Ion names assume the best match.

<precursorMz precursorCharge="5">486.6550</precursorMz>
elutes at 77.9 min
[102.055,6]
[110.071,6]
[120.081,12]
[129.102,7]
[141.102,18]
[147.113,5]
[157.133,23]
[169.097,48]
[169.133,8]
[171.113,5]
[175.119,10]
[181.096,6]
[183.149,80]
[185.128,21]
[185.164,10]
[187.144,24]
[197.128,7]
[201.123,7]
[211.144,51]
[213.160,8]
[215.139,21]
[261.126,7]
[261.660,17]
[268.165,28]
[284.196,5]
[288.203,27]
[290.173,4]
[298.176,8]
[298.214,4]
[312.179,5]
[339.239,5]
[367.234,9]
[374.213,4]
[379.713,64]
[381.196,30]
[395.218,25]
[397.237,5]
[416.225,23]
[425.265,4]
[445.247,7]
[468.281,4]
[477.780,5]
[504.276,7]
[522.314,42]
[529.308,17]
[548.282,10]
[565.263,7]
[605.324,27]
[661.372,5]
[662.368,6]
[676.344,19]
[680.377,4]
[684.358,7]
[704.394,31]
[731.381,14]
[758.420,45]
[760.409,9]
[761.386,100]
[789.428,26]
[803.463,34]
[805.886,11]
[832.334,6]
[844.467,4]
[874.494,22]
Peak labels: 522.314 = y4; 157.133 = a2; 185.128 = b2; 261.660 = y4(2+); 120.081 = imm F; 805.886 = b16(2+); 175.119 = y1; 662.368 = b7-H2O; 110.071 = imm H; 312.179 = y2; 425.265 = y3; 680.377 = b7
Sequence: IASHASIVGFNHGFGDPTVPIHR (0.90)
Theoretical neutral mass: 2428.2400 Da | Error: -0.6 ppm | Bonds covered: 7 of 22 | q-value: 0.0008 | Protein: Conserved hypothetical hexapeptide repeat protein (pRL120540, Q1M3S5) | Protein's organism: Rhizobium johnstonii | Measured neutral mass: 2428.239 Da | Residues the ladder does not order: I1-A2, S3-I7, V8-D16, P17-V19

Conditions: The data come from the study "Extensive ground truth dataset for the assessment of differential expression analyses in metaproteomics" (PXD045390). The sample was digested using trypsin. How were the spectra acquired? On Orbitrap Exploris 480, using HCD.